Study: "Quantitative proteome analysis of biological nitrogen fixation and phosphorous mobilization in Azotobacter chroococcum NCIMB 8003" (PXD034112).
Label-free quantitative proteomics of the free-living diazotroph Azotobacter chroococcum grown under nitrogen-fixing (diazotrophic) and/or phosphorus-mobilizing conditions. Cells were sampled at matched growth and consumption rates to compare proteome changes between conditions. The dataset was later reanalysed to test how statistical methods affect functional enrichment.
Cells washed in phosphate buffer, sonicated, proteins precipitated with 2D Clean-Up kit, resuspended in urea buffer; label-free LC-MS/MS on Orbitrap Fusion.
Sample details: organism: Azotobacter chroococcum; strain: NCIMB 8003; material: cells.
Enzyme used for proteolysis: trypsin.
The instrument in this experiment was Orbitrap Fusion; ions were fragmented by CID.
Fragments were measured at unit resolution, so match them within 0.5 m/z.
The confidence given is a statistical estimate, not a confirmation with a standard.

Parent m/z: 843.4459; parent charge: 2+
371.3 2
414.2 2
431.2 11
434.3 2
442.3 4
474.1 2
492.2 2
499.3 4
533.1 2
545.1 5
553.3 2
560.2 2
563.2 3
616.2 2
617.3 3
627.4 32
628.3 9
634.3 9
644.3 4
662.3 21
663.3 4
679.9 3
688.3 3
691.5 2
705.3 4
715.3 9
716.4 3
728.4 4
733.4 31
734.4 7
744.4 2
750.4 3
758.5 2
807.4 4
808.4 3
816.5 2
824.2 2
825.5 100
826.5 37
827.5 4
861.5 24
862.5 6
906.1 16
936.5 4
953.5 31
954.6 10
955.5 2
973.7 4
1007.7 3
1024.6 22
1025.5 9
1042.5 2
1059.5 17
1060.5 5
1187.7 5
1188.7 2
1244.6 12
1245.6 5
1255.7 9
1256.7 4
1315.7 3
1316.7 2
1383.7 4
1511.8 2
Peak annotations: 371.3: b4 | 431.2: y3 | 442.3: b5 | 499.3: b6 | 627.4: y5 | 628.3: y5 iso1 | 634.3: a7 | 644.3: b7-H2O | 662.3: b7 | 663.3: b7 iso1 | 705.3: a8 | 715.3: b8-H2O | 728.4: y6 | 733.4: b8 | 734.4: b8 iso1 | 807.4: y7-H2O | 825.5: y7 | 826.5: y7 iso1 | 861.5: b9 | 862.5: b9 iso1 | 936.5: y8-NH3 | 953.5: y8 | 954.6: y8 iso1 | 1024.6: y9 | 1025.5: y9 iso1 | 1042.5: b11-NH3 | 1059.5: b11 | 1060.5: b11 iso1 | 1187.7: y10 | 1188.7: y10 iso1 | 1244.6: y11 | 1245.6: y11 iso1 | 1255.7: b13 | 1256.7: b13 iso1 | 1315.7: y12 | 1316.7: y12 iso1 | 1383.7: b14 | 1511.8: b15
Candidate sequences:
* AVEAAGYAQPTPVQQR	0.99
Modified residues: none; Elemental formula: C73H116N22O24; Theoretical neutral mass: 1684.8533 Da; Mass error: +14.2 ppm; Share of listed intensity explained: 85%; Measured neutral mass: 1684.877 Da